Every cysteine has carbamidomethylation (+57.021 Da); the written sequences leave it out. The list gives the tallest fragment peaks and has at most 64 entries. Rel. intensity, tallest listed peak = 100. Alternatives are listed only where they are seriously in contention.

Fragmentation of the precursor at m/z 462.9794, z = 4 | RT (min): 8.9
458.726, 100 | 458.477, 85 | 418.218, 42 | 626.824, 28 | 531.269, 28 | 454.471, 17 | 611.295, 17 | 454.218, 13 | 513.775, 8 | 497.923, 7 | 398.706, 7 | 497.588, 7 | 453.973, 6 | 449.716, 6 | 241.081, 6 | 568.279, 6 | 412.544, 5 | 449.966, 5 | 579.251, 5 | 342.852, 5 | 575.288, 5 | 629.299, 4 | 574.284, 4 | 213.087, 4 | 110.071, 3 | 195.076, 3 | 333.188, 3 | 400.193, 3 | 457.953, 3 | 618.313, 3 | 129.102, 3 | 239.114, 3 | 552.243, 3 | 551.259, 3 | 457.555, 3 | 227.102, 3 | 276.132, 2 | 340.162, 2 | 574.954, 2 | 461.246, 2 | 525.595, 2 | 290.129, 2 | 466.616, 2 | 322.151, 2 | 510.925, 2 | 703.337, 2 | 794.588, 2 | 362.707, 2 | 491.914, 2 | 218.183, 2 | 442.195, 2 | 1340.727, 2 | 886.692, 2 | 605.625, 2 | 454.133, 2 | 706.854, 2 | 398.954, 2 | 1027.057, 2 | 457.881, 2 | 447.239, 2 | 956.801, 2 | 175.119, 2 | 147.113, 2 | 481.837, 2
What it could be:
1. QETTHPEVKSHNQSAR: 0.99
Mods: none
Elemental formula: C75H121N27O28
Calculated monoisotopic mass: 1847.8874 Da
Precursor mass error: +0.6 ppm
Explained intensity: 73%
Observed mass: 1847.888 Da
Fragment matches:
* 175.119 = y_1
* 333.188 = y_3
* 461.246 = y_4
* 575.288 = y_5
* 400.193 = y_7++
* 513.775 = y_9++
* 342.852 = y_9+++
* 626.824 = y_11++
* 418.218 = y_11+++
* 497.588 = y_13+++
* 531.269 = y_14+++
* 398.706 = y_14++++
* 574.284 = y_15+++
* 618.313 = y_11-NH3++
* 241.081 = b_2-NH3
* 442.195 = b_4-H2O
* 579.251 = b_5-H2O
* 290.129 = b_5-H2O++
* 629.299 = b_11-NH3++
* 458.477 = prec-H2O++++
* 458.726 = prec-NH3++++
* 227.102 = internal-PE
* 239.114 = internal-TH
* 322.151 = internal-TTH-H2O
* 340.162 = internal-TTH
* 110.071 = immonium H
* 398.954 = y_14++++ isotope
* 497.923 = y_13+++ isotope

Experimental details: The sample: run type: standard. Peptide fragmentation: HCD. Source: synthetic peptides.